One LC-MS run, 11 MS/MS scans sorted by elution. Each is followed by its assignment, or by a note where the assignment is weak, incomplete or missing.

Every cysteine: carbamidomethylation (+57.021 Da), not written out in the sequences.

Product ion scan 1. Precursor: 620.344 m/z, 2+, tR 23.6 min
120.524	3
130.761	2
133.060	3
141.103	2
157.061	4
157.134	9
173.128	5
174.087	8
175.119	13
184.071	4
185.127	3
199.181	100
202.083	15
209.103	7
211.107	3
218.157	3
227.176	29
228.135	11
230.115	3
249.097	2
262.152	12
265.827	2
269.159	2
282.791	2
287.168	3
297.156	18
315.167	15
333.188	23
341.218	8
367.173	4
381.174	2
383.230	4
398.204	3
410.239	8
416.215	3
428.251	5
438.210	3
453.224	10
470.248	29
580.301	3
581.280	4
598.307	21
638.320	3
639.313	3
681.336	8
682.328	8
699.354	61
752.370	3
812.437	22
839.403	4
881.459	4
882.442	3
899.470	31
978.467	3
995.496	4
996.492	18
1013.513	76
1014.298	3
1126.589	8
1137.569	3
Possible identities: {"IINSLTQHASR": "99%"}
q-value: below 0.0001 | Taxon: Proteus mirabilis | Observed mass: 1238.673 Da
Peaks accounted for: 174.09: int(NS-CO), 175.12: y1, 184.07: int(NS-H2O), 199.18: a2, 202.08: int(NS), 209.10: int(HA), 227.18: b2, 228.14: int(IN), 230.12: int(TQ), 262.15: y2, 297.16: int(INS-H2O), 315.17: int(INS), 333.19: y3, 341.22: b3, 367.17: int(TQH), 410.24: b4-H2O, 416.22: int(NSLT), 428.25: b4, 438.21: int(TQHA), 453.22: y4-NH3, 470.25: y4, 580.30: y5-H2O, 581.28: y5-NH3, 598.31: y5, 681.34: y6-H2O, 682.33: y6-NH3, 699.35: y6, 812.44: y7, 881.46: y8-H2O, 882.44: y8-NH3, 899.47: y8, 995.50: y9-H2O, 996.49: y9-NH3, 1013.51: y9, 1126.59: y10

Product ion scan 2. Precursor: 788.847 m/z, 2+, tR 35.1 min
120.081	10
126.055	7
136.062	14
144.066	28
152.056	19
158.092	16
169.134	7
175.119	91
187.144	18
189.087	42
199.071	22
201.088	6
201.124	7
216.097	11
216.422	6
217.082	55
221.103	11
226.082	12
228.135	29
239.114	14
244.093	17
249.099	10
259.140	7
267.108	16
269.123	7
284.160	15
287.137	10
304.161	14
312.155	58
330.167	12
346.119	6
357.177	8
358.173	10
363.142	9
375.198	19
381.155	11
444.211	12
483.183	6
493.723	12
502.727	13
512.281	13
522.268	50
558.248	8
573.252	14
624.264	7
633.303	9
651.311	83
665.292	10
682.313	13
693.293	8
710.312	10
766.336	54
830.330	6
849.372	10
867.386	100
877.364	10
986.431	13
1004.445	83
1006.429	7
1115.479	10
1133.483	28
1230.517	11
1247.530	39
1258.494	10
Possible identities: {"DTINEHTDEFAER": "99%"}
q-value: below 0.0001 | Taxon: Proteus mirabilis | Observed mass: 1575.679 Da
Peaks accounted for: 120.08: imm(F), 158.09: y1-NH3, 175.12: y1, 189.09: a2, 199.07: b2-H2O, 201.09: int(AE), 216.10: int(NE-CO), 217.08: b2, 221.10: int(HT-H2O), 226.08: int(NE-H2O), 228.14: int(IN), 239.11: int(HT), 244.09: int(NE), 249.10: int(EH-H2O), 267.11: int(EH), 287.14: y2-NH3, 304.16: y2, 312.16: b3-H2O, 330.17: b3, 357.18: int(INE), 358.17: y3-NH3, 363.14: int(NEH-H2O), 375.20: y3, 381.16: int(NEH), 444.21: b4, 483.18: int(EHTD), 493.72: y8-H2O²⁺, 502.73: y8²⁺, 522.27: y4, 558.25: y9-H2O²⁺, 573.25: b5, 624.26: y10²⁺, 633.30: y5-H2O, 651.31: y5, 682.31: a6, 710.31: b6, 766.34: y6, 849.37: y7-H2O, 867.39: y7, 986.43: y8-H2O, 1004.45: y8, 1115.48: y9-H2O, 1133.48: y9, 1247.53: y10

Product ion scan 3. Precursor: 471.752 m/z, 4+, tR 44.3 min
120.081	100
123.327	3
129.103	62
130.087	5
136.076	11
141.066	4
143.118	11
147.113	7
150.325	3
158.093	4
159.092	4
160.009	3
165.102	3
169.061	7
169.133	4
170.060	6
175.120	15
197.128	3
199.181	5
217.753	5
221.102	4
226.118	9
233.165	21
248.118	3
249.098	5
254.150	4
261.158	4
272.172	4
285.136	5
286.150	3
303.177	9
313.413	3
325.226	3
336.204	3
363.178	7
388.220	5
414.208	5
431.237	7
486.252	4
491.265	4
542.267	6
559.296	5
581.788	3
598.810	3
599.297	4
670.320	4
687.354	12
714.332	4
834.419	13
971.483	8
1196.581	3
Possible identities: {"EGLFIKPQHFQQQQR": "99%"}
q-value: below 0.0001 | Taxon: Proteus mirabilis | Observed mass: 1882.979 Da
Peaks accounted for: 120.08: imm(F), 158.09: y1-NH3, 169.06: b2-H2O, 175.12: y1, 226.12: int(PQ), 233.17: int(LF-CO), 261.16: int(LF), 285.14: int(HF), 286.15: y2-NH3, 303.18: y2, 363.18: int(PQH), 414.21: y3-NH3, 431.24: y3, 486.25: y7²⁺, 542.27: y4-NH3, 559.30: y4, 670.32: y5-NH3, 687.35: y5, 834.42: y6, 971.48: y7, 1196.58: y9

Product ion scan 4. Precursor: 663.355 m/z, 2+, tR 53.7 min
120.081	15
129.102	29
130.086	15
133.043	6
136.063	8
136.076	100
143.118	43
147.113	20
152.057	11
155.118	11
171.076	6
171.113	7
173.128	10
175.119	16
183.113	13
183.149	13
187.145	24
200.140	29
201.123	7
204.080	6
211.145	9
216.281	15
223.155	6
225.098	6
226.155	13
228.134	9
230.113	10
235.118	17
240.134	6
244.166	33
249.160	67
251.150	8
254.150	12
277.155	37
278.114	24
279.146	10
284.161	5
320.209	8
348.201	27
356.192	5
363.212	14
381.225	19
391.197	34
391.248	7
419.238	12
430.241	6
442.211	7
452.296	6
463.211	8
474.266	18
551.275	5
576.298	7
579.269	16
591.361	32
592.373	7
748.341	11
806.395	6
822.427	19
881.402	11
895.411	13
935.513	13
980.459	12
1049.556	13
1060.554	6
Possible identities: {"LYNLCAPIHPK": "99%"}
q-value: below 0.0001 | Taxon: Proteus mirabilis | Observed mass: 1324.695 Da
Peaks accounted for: 129.10: y1-H2O, 130.09: y1-NH3, 133.04: imm(C(cam)), 136.08: imm(Y), 147.11: y1, 226.16: y2-H2O, 244.17: y2, 249.16: a2, 277.16: b2, 348.20: int(PIH), 363.21: y3-H2O, 381.23: y3, 391.20: b3, 419.24: int(APIH), 442.21: int(LCAP), 591.36: y5, 822.43: y7, 935.51: y8, 1049.56: y9

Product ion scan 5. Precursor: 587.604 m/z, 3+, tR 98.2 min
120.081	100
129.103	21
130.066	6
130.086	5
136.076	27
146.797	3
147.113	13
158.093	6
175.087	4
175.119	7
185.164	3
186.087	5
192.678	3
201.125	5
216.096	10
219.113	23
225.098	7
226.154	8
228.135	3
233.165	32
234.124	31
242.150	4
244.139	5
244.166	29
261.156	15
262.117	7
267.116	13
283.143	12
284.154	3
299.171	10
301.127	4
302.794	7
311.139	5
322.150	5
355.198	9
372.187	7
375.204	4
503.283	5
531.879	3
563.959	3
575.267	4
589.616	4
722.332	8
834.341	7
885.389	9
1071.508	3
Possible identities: {"LFYMPSHYFSDEPK": "90%"}
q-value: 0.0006 | Taxon: Proteus mirabilis | Observed mass: 1759.790 Da
Peaks accounted for: 120.08: imm(F), 129.10: y1-H2O, 130.09: y1-NH3, 136.08: imm(Y), 147.11: y1, 225.10: int(SH), 226.15: y2-H2O, 233.17: a2, 244.17: y2, 261.16: b2, 283.14: int(FY-CO), 301.13: int(HY), 311.14: int(FY), 322.15: int(PSH), 355.20: y3-H2O, 575.27: y5, 722.33: y6, 885.39: y7

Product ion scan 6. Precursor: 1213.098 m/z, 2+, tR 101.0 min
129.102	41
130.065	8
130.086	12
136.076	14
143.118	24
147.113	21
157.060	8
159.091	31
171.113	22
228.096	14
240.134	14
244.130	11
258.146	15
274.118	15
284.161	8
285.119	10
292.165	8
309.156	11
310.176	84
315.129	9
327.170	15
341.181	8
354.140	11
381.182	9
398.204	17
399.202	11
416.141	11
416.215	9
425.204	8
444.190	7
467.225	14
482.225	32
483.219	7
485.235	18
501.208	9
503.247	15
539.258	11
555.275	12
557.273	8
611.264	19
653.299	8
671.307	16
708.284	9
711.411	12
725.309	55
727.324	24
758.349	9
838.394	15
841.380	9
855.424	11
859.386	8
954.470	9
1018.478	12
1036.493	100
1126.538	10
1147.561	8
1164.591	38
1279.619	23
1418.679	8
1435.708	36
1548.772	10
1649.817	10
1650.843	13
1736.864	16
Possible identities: {"GLSSASWSTLGVDKPTINEGDYK": "99%"}
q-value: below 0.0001 | Taxon: Proteus mirabilis | Observed mass: 2424.181 Da
Peaks accounted for: 129.10: y1-H2O, 130.09: y1-NH3, 136.08: imm(Y), 143.12: a2, 147.11: y1, 159.09: imm(W), 171.11: b2, 240.13: b3-H2O, 244.13: int(DK), 258.15: b3, 274.12: int(SW), 292.17: y2-H2O, 310.18: y2, 327.17: b4-H2O, 341.18: int(DKP), 398.20: b5-H2O, 416.14: int(NEGD), 416.22: b5, 425.20: y3, 482.23: y4, 485.24: b6-H2O, 503.25: b6, 555.28: int(PTINE), 611.26: y5, 671.31: b7-H2O, 708.28: y6-NH3, 725.31: y6, 758.35: b8-H2O, 838.39: y7, 859.39: b9-H2O, 1018.48: y9-H2O, 1036.49: y9, 1147.56: y10-NH3, 1164.59: y10, 1279.62: y11, 1418.68: y13-NH3, 1435.71: y13, 1548.77: y14, 1736.86: y16

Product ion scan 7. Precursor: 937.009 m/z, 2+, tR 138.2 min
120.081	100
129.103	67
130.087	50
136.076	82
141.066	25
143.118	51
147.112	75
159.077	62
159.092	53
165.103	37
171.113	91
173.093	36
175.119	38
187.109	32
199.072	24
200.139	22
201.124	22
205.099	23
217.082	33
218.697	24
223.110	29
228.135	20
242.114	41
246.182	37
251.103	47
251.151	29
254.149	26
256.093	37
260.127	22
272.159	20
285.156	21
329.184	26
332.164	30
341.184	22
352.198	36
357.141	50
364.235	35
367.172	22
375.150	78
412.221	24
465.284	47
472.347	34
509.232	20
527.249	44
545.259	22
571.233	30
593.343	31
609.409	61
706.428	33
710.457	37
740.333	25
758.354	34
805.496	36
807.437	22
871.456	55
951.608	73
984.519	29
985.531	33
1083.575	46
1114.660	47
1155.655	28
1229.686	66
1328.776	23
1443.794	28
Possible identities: {"VATGTDVDYGALTHLLVK": "99%"}
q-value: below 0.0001 | Taxon: Proteus mirabilis | Observed mass: 1872.003 Da
Peaks accounted for: 129.10: y1-H2O, 130.09: y1-NH3, 136.08: imm(Y), 143.12: a2, 147.11: y1, 171.11: b2, 242.11: int(TGT-H2O), 246.18: y2, 254.15: b3-H2O, 260.13: int(TGT), 272.16: b3, 329.18: b4, 352.20: int(LTH), 364.24: int(HLL), 375.15: int(TGTD), 412.22: b5-H2O, 465.28: int(LTHL), 472.35: y4, 527.25: b6-H2O, 545.26: b6, 609.41: y5, 710.46: y6, 951.61: y9, 1114.66: y10, 1229.69: y11, 1328.78: y12, 1443.79: y13

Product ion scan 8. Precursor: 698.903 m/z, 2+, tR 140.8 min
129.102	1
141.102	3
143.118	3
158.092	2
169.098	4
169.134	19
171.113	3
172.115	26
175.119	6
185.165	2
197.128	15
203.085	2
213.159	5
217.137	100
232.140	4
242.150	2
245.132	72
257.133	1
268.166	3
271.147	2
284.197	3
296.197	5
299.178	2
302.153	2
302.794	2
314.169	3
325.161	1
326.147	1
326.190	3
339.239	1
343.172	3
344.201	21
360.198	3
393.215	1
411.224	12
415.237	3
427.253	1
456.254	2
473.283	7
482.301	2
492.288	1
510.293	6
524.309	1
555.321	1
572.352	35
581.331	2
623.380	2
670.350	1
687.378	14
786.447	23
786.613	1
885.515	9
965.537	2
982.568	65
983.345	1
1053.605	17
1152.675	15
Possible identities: {"MIVAPVVDVLQGR": "99%"}
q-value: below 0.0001 | Taxon: Proteus mirabilis | Observed mass: 1395.791 Da
Peaks accounted for: 141.10: int(AP-CO), 143.12: int(VA-CO), 158.09: y1-NH3, 169.10: int(AP), 169.13: int(PV-CO), 171.11: int(VA), 175.12: y1, 185.17: int(IV-CO), 197.13: int(PV), 213.16: int(IV), 217.14: a2, 232.14: y2, 242.15: int(LQ), 245.13: b2, 268.17: int(VAP), 284.20: int(IVA), 296.20: int(PVV), 314.17: int(VVD), 326.19: b3-H2O, 343.17: y3-NH3, 344.20: b3, 360.20: y3, 411.22: int(PVVD), 415.24: b4, 427.25: int(VDVL), 456.25: y4-NH3, 473.28: y4, 510.29: int(PVVDV), 555.32: y5-NH3, 572.35: y5, 623.38: int(PVVDVL), 670.35: y6-NH3, 687.38: y6, 786.45: y7, 885.52: y8, 965.54: y9-NH3, 982.57: y9, 1053.61: y10, 1152.68: y11

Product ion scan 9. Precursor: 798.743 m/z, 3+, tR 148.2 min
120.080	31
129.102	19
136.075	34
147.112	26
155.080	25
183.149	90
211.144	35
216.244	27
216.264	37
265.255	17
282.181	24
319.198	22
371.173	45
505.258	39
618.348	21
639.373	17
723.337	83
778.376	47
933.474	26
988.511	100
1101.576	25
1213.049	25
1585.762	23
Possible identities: {"AGHTGALDPLATGMLPICLGEATK": "90%"}
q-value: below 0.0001 | Taxon: Proteus mirabilis | Observed mass: 2393.207 Da
Peaks accounted for: 129.10: y1-H2O, 147.11: y1, 183.15: int(PL-CO), 211.14: int(PL), 282.18: int(PLA), 319.20: y3, 371.17: int(PIC), 505.26: y5, 618.35: y6, 723.34: b8, 778.38: y7, 933.47: b10, 988.51: y9, 1101.58: y10

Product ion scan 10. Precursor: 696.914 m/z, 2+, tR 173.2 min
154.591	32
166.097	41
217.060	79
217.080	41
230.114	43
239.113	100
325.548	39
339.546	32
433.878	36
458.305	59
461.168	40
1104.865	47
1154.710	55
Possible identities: {"HTLIEVLEGLLR": "60%"}
Observed mass: 1391.813 Da
Peaks accounted for: 239.11: b2, 458.31: y4, 1154.71: y10

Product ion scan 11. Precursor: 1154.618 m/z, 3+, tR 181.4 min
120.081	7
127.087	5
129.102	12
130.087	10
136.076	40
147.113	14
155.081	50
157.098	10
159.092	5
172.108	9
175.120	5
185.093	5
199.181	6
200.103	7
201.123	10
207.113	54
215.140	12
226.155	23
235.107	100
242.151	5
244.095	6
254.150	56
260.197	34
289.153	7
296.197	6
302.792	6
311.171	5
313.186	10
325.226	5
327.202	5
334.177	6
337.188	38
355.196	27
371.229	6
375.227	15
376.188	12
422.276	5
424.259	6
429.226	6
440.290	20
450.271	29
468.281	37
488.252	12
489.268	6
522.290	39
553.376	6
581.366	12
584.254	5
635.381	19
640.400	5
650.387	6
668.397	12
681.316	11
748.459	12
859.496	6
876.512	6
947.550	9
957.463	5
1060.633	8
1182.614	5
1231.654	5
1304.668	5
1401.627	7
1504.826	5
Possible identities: {"YAVPGVTLISPPPHHDIYSIEDLAQLIFDLK": "90%"}
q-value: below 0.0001 | Taxon: Proteus mirabilis | Observed mass: 3460.832 Da
Peaks accounted for: 120.08: imm(F), 127.09: int(PG-CO), 129.10: y1-H2O, 130.09: y1-NH3, 136.08: imm(Y), 147.11: y1, 155.08: int(PG), 157.10: int(GV), 172.11: int(AQ-CO), 185.09: int(SP), 200.10: int(AQ), 201.12: int(VT), 207.11: a2, 215.14: int(TL), 235.11: b2, 242.15: int(QL), 254.15: int(VPG), 260.20: y2, 313.19: int(LAQ), 334.18: b3, 355.20: int(PGVT), 371.23: int(GVTL), 375.23: y3, 376.19: int(IFD), 429.23: int(PPPH), 468.28: int(PGVTL), 488.25: b5, 489.27: int(LIFD), 522.29: y4, 581.37: int(PGVTLI), 584.25: int(PPHHD), 635.38: y5, 748.46: y6, 859.50: y7-NH3, 876.51: y7, 947.55: y8, 1060.63: y9, 1182.61: y20²⁺, 1504.83: y13

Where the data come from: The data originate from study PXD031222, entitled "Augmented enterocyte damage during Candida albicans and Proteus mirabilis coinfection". The study covers Candida albicans and Proteus mirabilis HI4320. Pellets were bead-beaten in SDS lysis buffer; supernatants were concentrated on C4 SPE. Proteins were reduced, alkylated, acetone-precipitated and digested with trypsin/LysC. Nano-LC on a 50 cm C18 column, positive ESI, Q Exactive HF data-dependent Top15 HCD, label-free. Recorded for this sample: strain: HI4320; medium: KBM cell culture medium; treatment: none (unconditioned medium); time: 5 h. Protease used: trypsin. Analysis was carried out on Q Exactive HF.